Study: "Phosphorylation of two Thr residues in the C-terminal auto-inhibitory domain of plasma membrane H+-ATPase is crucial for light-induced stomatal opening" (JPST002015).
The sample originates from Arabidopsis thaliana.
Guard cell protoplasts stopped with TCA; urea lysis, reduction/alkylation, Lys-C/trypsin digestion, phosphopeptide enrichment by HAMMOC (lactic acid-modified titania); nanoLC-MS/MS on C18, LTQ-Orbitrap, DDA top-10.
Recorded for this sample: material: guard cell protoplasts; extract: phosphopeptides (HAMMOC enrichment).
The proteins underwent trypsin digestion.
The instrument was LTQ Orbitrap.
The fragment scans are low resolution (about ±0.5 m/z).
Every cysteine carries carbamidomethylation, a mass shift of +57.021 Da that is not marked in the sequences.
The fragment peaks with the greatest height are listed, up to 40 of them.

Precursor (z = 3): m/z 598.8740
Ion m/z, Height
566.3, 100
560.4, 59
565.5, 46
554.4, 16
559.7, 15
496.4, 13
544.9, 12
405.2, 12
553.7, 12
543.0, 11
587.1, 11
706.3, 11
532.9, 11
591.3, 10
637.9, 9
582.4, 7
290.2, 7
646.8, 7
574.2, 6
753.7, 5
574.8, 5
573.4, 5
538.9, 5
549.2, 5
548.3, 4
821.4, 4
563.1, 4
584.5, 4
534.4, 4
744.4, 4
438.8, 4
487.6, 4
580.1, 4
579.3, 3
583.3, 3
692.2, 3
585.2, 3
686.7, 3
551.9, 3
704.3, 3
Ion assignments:
290.2,y2+
405.2,y3+
534.4,y4+
591.3,y5+
706.3,y6+
821.4,y7+
692.2,b6+
438.8,b8-H3PO4++
496.4,b9-H3PO4++
553.7,b10-H3PO4++
582.4,b11-H3PO4++
646.8,b12-H3PO4++
704.3,b13-H3PO4++
560.4,b5-NH3+ or y10-H3PO4++
566.3,p-H3PO4+++
Interpretation: FRESGDS(+79.97)DDDGEDDR
Probability correct: 0.90
Close rivals: FRES(+79.97)GDSDDDGEDDR, 0.05
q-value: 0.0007 | Order not shown by the fragments: F1-D6, S7-D8, D14-R15